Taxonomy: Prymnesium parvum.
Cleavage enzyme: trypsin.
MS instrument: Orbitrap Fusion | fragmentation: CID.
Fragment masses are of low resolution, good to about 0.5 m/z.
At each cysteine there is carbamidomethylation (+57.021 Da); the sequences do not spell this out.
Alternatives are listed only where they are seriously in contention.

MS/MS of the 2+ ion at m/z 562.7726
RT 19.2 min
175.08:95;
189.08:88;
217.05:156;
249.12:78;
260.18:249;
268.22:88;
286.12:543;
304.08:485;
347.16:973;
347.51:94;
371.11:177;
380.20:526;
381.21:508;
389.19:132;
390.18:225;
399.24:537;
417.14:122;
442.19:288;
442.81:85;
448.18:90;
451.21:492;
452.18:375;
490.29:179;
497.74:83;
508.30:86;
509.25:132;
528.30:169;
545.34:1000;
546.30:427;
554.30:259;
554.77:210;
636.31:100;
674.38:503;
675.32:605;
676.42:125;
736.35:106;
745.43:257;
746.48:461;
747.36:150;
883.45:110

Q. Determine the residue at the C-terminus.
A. R, that is, arginine.

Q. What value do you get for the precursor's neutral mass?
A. 1123.531 Da, found by subtracting 1.00728 from the m/z and multiplying the difference by 2.

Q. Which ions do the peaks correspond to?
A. y(1) (175.08); b(3) (380.20); y(3) (390.18); b(4) (451.21); b(5)-H2O (490.29); b(5) (508.30); b(7) (636.31); y(7) (674.38); y(8) (745.43)

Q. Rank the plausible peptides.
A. [Acetyl]-AEHAGGAVSQR (confidence 98%)